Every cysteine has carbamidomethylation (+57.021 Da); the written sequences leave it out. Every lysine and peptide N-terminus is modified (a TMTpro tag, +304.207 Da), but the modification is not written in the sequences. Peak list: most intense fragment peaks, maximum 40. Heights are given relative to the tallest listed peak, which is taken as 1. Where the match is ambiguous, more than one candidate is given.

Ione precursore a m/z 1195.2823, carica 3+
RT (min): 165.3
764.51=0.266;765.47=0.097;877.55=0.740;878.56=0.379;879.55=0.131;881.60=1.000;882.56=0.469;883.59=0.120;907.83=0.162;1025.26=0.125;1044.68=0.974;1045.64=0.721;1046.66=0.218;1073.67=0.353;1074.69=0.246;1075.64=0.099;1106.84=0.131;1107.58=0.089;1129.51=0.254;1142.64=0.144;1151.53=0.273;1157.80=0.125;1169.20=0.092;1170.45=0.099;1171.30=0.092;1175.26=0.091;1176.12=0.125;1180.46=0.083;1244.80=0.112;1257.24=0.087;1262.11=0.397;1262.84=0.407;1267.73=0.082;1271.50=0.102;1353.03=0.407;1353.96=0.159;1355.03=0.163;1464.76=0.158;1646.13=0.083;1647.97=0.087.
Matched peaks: y5 at 881.60, y6 at 1044.68, b5 at 877.55, y6+i at 1045.64, y5+i at 882.56, b5+i at 878.56, b7 at 1073.67, b4 at 764.51, b7+i at 1074.69, b14²⁺ at 907.83, y7 at 1157.80, y8 at 1244.80, b4+i at 765.47, y16²⁺ at 1107.58
Best candidate: DNMVIPVPEAESNIAYYESIYPGEFK
Probability correct: 0.90
Mods: only the fixed ones | Formula: C152[13C]14H249N31[15N]4O50S | Matched intensity: 58% | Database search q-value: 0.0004 | Protein: Enhancer of polycomb homolog 1 (EPC1, Q9H2F5) | Taxon: Homo sapiens | Measured neutral mass: 3582.825 Da | Order not shown by the fragments: D1-V4, P6-V7, P8-A10, E11-I14, A15-E18, P22-K26

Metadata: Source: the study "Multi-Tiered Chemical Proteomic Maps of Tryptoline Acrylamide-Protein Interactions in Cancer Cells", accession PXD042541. The sample was prepared from Homo sapiens. Proteolysis was carried out with trypsin. The fragmentation method was CID. MS2 resolution: low (0.5 m/z tolerance).